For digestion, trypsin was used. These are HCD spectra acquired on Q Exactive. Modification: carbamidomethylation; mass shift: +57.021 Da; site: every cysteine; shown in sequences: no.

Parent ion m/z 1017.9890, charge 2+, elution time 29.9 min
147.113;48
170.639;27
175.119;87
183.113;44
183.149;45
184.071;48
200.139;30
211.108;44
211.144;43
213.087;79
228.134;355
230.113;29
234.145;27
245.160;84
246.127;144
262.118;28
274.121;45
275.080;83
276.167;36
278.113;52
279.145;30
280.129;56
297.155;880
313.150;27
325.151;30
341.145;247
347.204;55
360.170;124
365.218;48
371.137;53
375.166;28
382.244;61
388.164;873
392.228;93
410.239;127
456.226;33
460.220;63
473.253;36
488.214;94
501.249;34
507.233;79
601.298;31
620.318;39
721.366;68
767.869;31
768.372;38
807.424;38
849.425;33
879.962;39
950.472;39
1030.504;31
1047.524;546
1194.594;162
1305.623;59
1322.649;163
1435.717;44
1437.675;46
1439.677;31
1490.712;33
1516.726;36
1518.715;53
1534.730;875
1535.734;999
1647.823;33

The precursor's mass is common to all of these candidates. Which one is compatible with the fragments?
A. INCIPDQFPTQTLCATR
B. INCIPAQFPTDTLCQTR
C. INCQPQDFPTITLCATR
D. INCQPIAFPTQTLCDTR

A, INCIPDQFPTQTLCATR.

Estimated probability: 0.99
What each peak is: 175.119 [y1], 276.167 [y2], 347.204 [y3], 507.233 [y4], 620.318 [y5], 721.366 [y6], 849.425 [y7], 950.472 [y8], 1047.524 [y9], 1194.594 [y10], 1322.649 [y11], 1437.675 [y12], 1534.730 [y13], 767.869 [y13++], 1647.823 [y14], 228.134 [b2], 388.164 [b3], 501.249 [b4], 1030.504 [y9-NH3], 1305.623 [y11-NH3], 1516.726 [y13-H2O], 211.108 [b2-NH3], 371.137 [b3-NH3], 200.139 [a2], 360.170 [a3], 473.253 [a4], 183.149 [IP-CO internal], 211.144 [IP internal], 213.087 [PD internal], 230.113 [TQ internal], 246.127 [CI-CO internal], 274.121 [CI internal], 275.080 [NC internal], 341.145 [PDQ internal], 375.166 [TLC internal], 488.214 [PDQF internal], 768.372 [y13++ 13C], 1535.734 [y13 13C]